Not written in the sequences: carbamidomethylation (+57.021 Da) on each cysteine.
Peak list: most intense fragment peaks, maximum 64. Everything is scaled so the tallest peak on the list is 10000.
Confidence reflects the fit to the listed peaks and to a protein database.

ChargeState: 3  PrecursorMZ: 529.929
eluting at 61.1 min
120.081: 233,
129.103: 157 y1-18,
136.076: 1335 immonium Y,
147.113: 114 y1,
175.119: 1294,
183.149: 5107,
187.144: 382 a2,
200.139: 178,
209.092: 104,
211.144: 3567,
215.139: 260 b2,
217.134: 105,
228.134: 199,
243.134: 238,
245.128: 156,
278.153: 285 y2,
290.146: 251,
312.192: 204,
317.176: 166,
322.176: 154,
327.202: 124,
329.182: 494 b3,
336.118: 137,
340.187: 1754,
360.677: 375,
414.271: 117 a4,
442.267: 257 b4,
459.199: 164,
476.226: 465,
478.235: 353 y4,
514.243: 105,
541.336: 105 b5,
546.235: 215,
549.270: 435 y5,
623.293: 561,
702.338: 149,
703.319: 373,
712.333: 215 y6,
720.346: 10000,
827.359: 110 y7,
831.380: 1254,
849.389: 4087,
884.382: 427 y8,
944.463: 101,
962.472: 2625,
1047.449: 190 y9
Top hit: TINLVYGDYAAEMK
Posterior probability: 0.90
Modified residues: none | Theoretical neutral mass: 1586.7650 Da | Intensity explained: 13% | Cleavages seen: 11 of 13 | Organism: Sordaria macrospora

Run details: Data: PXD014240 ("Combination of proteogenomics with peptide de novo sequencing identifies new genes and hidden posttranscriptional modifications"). The specimen is from Sordaria macrospora. Sample details: strain: R19027 (wild type); genotype: wild type; genome: PRJNA391581; material: mycelium; time: 7 days; medium: BMM liquid medium; method: trypsin digestion, pH 8. The enzyme used for digestion was trypsin.